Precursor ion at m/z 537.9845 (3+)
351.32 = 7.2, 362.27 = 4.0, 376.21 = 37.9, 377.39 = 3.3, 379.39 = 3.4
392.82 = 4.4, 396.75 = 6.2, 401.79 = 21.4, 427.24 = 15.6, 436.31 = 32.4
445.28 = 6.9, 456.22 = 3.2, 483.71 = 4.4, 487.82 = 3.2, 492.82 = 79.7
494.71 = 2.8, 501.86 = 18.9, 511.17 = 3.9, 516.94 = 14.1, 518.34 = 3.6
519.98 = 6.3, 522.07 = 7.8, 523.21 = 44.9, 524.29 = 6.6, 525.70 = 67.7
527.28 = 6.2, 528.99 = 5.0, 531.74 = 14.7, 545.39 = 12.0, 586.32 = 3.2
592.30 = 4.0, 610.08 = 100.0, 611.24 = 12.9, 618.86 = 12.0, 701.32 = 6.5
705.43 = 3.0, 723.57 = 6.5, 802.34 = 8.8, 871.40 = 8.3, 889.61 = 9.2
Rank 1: [+229.1629]-TAEK[+42.0106]TSLSFK[+229.1629]
P(correct): 99%
Other possibilities: none
Modifications: a TMT 6/10/11-plex tag on the N-terminus, acetylation on K4 and a TMT 6/10/11-plex tag on K10; Elemental formula: C67[13C]8H124N14[15N]2O22; Backbone bonds with an ion: 6 of 9; Protein match: E3 ubiquitin-protein ligase TRIM33 (TRIM33, Q9UPN9); Protein positions: 760-769; Taxon: Homo sapiens; Precursor neutral mass: 1610.932 Da
Peaks accounted for: y1 (376.21) | y2 (523.21) | y4 (723.57) | y4^2 (362.27) | y6^2 (456.22) | b4 (701.32) | b4^2 (351.32) | b5 (802.34) | b5^2 (401.79) | b6 (889.61) | b6^2 (445.28) | b7^2 (501.86) | b8^2 (545.39) | b9^2 (618.86) | y3-H2O (592.30) | y4-H2O (705.43) | b6-H2O (871.40) | b6-H2O^2 (436.31) | b7-H2O^2 (492.82) | y3 or b9-H2O^2 (610.08) | y1+i (377.39) | y2+i (524.29)

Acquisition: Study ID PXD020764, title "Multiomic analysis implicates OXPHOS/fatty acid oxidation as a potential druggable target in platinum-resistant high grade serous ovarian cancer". The sample was taken from Homo sapiens. Cell lysates digested, acetyl-lysine peptides enriched with an antibody, TMT-10plex labelled with a pooled bridge channel, analysed by LC-MS/MS on an Orbitrap Fusion. Sample conditions: material: cells; health: high grade serous ovarian cancer; extract: acetyl-lysine peptide enrichment (acetylome); multiplexed conditions: cell line pairs (platinum-sensitive and resistant), carboplatin 8 h, 24 h or vehicle, plus bridge channel. The protease used was trypsin. The mass spectrometer used was Orbitrap Fusion, with CID as the fragmentation method. The fragment scans are low resolution (about ±0.5 m/z).